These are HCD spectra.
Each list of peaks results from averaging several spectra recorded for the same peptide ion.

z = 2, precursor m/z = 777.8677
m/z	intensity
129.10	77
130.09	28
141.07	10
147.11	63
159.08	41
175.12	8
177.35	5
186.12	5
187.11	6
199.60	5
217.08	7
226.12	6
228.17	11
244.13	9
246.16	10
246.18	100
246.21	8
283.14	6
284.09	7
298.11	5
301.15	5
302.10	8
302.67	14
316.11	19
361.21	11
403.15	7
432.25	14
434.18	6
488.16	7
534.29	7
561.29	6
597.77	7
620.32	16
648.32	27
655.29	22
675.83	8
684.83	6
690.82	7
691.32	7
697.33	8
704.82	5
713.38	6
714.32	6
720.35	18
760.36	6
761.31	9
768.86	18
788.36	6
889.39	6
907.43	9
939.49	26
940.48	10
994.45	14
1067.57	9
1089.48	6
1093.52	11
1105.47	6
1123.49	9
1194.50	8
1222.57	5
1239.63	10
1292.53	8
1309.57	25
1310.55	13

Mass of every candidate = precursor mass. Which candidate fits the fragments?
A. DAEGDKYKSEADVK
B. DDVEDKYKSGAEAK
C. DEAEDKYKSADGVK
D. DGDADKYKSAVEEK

Option A. b and y ions that find a matching peak: 23 for A, 3 for B, 9 for C and 3 for D.

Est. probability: 99%
Fragment ions:
147.11	y(1)
246.18	y(2)
361.21	y(3)
432.25	y(4)
561.29	y(5)
648.32	y(6)
939.49	y(8)
1067.57	y(9)
534.29	y(9)(2+)
1239.63	y(11)
620.32	y(11)(2+)
684.83	y(12)(2+)
720.35	y(13)(2+)
316.11	b(3)
488.16	b(5)
907.43	b(8)
994.45	b(9)
1123.49	b(10)
1194.50	b(11)
597.77	b(11)(2+)
1309.57	b(12)
655.29	b(12)(2+)
704.82	b(13)(2+)
129.10	y(1)-H2O
130.09	y(1)-NH3
228.17	y(2)-H2O
1222.57	y(11)-NH3
675.83	y(12)-H2O(2+)
298.11	b(3)-H2O
761.31	b(7)-H2O
889.39	b(8)-H2O
1105.47	b(10)-H2O
1292.53	b(12)-NH3
159.08	a(2)
768.86	parent-H2O(2+)
217.08	SE internal
244.13	DK internal
284.09	EGD-H2O internal
301.15	GDK internal
302.10	EGD internal
403.15	SEAD internal
940.48	y(8) M+1
1310.55	b(12) M+1